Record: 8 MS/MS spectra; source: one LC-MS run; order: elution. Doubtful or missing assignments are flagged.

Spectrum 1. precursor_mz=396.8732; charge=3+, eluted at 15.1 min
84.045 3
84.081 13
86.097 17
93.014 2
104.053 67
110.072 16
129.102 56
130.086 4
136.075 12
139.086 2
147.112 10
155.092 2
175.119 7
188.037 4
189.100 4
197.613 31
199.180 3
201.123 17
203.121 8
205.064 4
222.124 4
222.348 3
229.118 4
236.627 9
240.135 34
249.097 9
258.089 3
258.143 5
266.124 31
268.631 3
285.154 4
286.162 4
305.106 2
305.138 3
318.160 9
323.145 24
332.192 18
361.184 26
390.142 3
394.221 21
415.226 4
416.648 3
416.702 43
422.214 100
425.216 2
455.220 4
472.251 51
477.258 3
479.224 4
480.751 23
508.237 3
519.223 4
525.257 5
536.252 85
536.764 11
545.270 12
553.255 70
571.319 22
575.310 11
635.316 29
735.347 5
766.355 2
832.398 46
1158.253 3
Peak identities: 84.045 [E-H2O immonium]; 84.081 [K-NH3 immonium]; 86.097 [L/I immonium]; 175.119 [y1]; 201.123 [a2]; 229.118 [b2]; 361.184 [y3]; 416.702 [y7(2+)]; 480.751 [y8(2+)]; 536.764 [y9-NH3(2+)]; 545.270 [y9(2+)]; 575.310 [y5]; 735.347 [y6]; 832.398 [y7]
Best candidate: VEKPC[Carbamidomethyl]TIGER - confident, 99%
Modified residues: carbamidomethylation on C5 | Cleavages seen: 7 of 9 | Residues the ladder does not order: T6-I7, G8-E9

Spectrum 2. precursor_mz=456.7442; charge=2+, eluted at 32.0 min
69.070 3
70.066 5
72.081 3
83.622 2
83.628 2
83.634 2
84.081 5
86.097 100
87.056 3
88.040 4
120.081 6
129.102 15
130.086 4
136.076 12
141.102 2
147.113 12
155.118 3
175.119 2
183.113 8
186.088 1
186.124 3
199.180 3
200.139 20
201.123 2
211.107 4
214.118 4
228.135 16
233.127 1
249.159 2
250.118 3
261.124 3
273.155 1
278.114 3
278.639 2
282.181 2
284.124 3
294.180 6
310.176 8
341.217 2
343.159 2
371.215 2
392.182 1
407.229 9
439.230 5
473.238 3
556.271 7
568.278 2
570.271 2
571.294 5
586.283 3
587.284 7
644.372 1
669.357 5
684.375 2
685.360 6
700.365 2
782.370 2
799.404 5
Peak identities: 72.081 [V immonium]; 84.081 [K-NH3 immonium]; 86.097 [L/I immonium]; 87.056 [N immonium]; 120.081 [F immonium]; 129.102 [y1-H2O]; 130.086 [y1-NH3]; 136.076 [Y immonium]; 147.113 [y1]; 186.124 [int NV-CO]; 200.139 [a2]; 211.107 [b2-NH3]; 214.118 [int NV]; 228.135 [b2]; 294.180 [y2]; 310.176 [b3-NH3]; 343.159 [int NVE]; 392.182 [int VEY]; 568.278 [y4-H2O]; 586.283 [y4]; 685.360 [y5]; 782.370 [y6-NH3]; 799.404 [y6]
Best candidate: INVEYFK - fairly confident, 90%
Modified residues: none | Cleavages seen: 5 of 6 | Residues the ladder does not order: E4-Y5
Apparently also in the isolation window: SGKPADLLNYYK (3+), giving 273.155 [b3]; 473.238 [y3]; 556.271 [b6]; 587.284 [y4]; 669.357 [b7]; 700.365 [y5]

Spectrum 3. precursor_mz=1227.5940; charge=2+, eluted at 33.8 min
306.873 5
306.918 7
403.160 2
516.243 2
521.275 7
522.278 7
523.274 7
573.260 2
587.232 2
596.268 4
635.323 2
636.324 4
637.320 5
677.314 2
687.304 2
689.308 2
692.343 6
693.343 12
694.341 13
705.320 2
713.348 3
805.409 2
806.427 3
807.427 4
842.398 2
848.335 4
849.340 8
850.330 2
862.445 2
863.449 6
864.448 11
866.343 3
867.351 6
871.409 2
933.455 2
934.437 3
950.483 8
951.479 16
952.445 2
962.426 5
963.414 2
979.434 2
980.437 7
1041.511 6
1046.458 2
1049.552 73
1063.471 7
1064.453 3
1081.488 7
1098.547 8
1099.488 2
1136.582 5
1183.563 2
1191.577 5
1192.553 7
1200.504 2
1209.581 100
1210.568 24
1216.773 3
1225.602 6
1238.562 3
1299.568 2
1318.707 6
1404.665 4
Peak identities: nothing assigned
Best candidate: unidentified

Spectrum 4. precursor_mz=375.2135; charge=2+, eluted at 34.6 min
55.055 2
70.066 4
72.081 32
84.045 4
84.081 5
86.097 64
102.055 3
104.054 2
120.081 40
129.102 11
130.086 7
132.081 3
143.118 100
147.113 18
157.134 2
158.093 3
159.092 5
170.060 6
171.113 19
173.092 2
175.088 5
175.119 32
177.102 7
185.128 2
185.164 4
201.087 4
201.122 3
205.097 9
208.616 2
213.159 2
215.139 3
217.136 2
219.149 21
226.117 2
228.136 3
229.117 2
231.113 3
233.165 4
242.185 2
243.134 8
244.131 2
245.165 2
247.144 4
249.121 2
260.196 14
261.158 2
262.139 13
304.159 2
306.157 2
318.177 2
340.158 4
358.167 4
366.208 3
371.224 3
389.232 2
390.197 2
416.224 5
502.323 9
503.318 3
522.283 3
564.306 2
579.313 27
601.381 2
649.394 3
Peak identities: nothing assigned
Best candidate: no reliable match

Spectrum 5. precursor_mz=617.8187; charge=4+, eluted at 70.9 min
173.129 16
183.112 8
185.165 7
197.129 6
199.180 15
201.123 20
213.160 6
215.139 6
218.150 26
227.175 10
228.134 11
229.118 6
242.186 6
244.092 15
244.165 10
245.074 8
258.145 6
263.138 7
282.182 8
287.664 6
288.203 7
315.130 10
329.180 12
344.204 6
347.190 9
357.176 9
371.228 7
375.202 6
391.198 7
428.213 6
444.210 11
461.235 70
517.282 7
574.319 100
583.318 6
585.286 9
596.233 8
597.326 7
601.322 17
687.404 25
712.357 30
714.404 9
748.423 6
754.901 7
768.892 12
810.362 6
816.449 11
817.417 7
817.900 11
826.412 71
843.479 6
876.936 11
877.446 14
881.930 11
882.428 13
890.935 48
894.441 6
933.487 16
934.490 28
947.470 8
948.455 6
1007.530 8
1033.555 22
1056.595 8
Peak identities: nothing assigned
Best candidate: not identified

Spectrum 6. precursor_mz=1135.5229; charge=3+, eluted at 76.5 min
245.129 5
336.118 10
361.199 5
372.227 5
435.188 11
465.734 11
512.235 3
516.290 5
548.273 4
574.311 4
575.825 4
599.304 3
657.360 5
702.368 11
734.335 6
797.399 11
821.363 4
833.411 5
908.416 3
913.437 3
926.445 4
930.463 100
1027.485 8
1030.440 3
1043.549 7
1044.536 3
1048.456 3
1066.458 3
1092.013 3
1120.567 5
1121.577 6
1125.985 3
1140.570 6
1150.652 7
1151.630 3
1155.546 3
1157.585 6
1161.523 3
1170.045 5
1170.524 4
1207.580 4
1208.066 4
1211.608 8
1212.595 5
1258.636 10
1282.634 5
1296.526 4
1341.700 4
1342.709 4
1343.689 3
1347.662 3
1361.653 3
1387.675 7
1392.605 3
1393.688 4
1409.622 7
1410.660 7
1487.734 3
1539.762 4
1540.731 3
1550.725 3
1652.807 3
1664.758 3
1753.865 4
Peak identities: nothing assigned
Best candidate: unassigned

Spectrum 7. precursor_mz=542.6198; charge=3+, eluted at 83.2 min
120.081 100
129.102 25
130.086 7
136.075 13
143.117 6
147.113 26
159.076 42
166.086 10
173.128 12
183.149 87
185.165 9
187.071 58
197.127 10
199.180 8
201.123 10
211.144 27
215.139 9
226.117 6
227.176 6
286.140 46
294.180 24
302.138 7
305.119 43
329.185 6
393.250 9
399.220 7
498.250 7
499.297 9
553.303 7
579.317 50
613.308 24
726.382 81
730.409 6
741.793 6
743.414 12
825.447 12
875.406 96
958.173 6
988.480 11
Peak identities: 120.081 [F immonium]; 129.102 [y1-H2O]; 130.086 [y1-NH3]; 147.113 [y1]; 159.076 [a2]; 173.128 [int TV-CO]; 187.071 [b2]; 197.127 [y3(2+)]; 201.123 [int TV]; 215.139 [int IT]; 286.140 [b3]; 294.180 [y2]; 393.250 [y3]; 399.220 [b4]; 553.303 [b6-H2O]; 579.317 [y5]; 726.382 [y6]; 825.447 [y7]
Best candidate: DAVITAETVFGEVFK - confident, 99%
Modified residues: none | Cleavages seen: 9 of 14 | Residues the ladder does not order: D1-A2, T5-T8, G11-E12

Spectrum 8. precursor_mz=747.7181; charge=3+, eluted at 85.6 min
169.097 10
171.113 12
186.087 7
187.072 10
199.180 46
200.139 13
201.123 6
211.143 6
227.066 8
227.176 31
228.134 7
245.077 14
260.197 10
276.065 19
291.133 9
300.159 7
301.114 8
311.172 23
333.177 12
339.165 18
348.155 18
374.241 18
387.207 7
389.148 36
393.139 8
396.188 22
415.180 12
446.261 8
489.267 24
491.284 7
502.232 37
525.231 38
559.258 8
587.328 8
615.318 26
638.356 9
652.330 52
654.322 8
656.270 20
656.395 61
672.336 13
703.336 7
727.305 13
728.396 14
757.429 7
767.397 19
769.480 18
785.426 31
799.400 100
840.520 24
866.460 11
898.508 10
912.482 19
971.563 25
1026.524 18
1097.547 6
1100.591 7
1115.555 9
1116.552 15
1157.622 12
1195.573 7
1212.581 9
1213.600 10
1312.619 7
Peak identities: nothing assigned
Best candidate: unknown

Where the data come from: Species of origin: Psylliodes chrysocephalus. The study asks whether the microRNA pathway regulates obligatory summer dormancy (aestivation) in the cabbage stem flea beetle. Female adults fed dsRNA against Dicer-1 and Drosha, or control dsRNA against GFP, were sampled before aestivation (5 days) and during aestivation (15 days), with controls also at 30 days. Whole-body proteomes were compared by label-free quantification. Recorded for this sample: material: whole body, adult females (pool of 4). The enzyme used for digestion was trypsin. Instrument: Q Exactive, HCD.